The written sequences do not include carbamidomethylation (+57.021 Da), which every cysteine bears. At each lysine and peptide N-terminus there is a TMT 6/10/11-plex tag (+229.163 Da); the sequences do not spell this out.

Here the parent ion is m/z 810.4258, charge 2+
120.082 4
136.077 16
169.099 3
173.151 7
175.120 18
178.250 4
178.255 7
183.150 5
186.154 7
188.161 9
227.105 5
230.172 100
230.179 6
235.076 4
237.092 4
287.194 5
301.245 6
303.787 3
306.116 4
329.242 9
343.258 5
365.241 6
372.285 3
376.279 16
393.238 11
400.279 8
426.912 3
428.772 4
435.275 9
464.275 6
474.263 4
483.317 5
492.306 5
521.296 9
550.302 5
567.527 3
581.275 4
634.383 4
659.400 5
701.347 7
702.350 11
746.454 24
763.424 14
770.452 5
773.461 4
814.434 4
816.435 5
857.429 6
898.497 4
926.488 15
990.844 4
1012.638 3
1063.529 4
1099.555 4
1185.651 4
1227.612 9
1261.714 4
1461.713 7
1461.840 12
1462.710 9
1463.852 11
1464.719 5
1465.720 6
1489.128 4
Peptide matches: {"YAGIEYIAAM(diox)TR": "85%"}
Modified residues: dioxidation on M10; Formula: C69[13C]4H115N16[15N]O22S; Calculated monoisotopic mass: 1618.8228 Da; Error: +8.8 ppm; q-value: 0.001; Protein's organism: Desulfitobacterium hafniense; Observed mass: 1618.837 Da
Interpreted peaks:
y1: 175.12
y5: 581.28
y7: 857.43
y9: 1099.56
y11: 1227.61
b1: 393.24
b2: 464.28
b3: 521.30
b4: 634.38
b5: 763.42
b6: 926.49
a1: 365.24
a6: 898.50
internal AAM(diox): 306.12
imm Y: 136.08
whole tag: 230.17

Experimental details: This one is from Desulfitobacterium hafniense DCB-2. Sample details: strain: DCB-2; material: cells; extract: OFF-Gel peptide fraction; fraction: 07. The digesting enzyme was trypsin. The fragmentation method was HCD, and the measurements were made on Orbitrap Fusion Lumos.